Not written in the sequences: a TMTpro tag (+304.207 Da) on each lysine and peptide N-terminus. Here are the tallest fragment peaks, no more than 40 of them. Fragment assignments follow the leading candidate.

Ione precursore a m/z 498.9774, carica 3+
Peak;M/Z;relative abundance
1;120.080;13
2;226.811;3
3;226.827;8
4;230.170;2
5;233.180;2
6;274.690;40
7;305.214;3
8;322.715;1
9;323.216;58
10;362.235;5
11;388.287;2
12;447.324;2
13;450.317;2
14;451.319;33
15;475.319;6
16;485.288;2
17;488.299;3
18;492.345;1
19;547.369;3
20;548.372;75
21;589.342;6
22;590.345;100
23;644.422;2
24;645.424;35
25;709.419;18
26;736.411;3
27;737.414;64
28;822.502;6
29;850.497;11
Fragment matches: y1 +K 451.32; y2 +P 548.37; y2^2+ 274.69; y3 +P 645.42; y3^2+ 323.22; b1 +G 362.24; b2 +L 475.32; b3 +D 590.35; b4 +F 737.41; b5 +I 850.50; a2 447.32; a4 709.42; a5 822.50; F immonium 120.08; cleaved tag 305.21
Assignment: GLDFIPPK (prob. 0.99)
Modified residues: only the fixed ones | Monoisotopic mass: 1493.9103 Da | Matched intensity: 92% | Cleavages seen: 7 of 7 | From protein: Citrate synthase (cit, Q6MK98) | Residues: 156-163 | Taxon: Bdellovibrio bacteriovorus | Stretches of unproven order: none

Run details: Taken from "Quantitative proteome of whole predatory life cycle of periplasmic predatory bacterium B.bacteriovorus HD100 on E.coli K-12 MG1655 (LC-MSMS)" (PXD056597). Organism(s): Bdellovibrio bacteriovorus HD100. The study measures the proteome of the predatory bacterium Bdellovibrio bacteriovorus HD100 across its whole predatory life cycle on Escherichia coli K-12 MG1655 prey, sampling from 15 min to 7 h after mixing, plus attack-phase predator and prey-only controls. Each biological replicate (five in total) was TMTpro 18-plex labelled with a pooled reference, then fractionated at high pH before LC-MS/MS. The sample: strain: HD100 and K-12 MG1655; material: cell pellet; genotype: wild type; medium: Ca/HEPES buffer. enzyme=trypsin. Spectra from Orbitrap Fusion Lumos.